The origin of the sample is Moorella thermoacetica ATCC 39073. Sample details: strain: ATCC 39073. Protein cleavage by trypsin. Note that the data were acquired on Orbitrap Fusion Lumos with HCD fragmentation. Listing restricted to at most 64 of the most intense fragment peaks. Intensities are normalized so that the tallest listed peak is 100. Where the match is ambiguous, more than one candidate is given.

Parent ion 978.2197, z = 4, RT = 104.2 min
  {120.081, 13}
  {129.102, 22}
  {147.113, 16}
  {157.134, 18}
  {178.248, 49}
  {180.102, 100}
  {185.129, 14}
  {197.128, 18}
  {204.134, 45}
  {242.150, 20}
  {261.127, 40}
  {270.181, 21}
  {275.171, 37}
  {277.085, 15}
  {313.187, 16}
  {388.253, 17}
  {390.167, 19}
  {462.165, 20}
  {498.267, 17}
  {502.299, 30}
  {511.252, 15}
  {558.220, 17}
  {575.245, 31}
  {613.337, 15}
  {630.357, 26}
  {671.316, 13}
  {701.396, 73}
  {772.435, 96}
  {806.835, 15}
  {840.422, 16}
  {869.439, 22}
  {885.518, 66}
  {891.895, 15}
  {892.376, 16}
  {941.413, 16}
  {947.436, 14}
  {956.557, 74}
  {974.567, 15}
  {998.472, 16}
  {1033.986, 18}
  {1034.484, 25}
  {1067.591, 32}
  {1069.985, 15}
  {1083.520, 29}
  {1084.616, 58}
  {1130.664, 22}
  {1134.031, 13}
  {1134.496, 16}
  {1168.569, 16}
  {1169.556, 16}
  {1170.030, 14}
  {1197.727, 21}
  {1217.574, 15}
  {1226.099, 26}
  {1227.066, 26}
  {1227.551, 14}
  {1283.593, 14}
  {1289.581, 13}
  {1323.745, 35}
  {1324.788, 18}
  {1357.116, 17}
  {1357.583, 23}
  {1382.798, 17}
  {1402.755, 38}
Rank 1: IM(ox)ENALTSNNNQIDAVVASNDSTAGGAIQALAAQNLAGK + a calcium ion in place of two protons (+37.947 Da) (site open)
Est. probability: 0.90
Protein match: D-xylose-binding periplasmic protein (Moth_2022, Q2RGX1)
Residues: 223-261
Protein's organism: Moorella thermoacetica
Measured neutral mass: 3908.850 Da
Peak assignments: 129.102 (y1-H2O) | 147.113 (y1) | 157.134 (internal AL-CO) | 185.129 (internal AL) | 197.128 (b2-CH4SO) | 204.134 (y2) | 242.150 (internal QI) | 261.127 (b2) | 270.181 (internal AVV) | 275.171 (y3) | 277.085 (internal M(ox)E) | 313.187 (internal AIQ) | 388.253 (y4) | 390.167 (b3) | 462.165 (internal M(ox)ENA) | 502.299 (y5) | 511.252 (b5-CH4SO) | 558.220 (b5-NH3) | 575.245 (b5) | 613.337 (y6-NH3) | 630.357 (y6) | 671.316 (b6-NH3) | 701.396 (y7) | 772.435 (y8) | 885.518 (y9) | 956.557 (y10) | 998.472 (y21 2+) | 1033.986 (y22 2+) | 1034.484 (y22 2+ isotope) | 1067.591 (y11-NH3) | 1083.520 (y23 2+) | 1084.616 (y11) | 1168.569 (y25 2+) | 1217.574 (y26-NH3 2+) | 1226.099 (y26 2+) | 1382.798 (y15)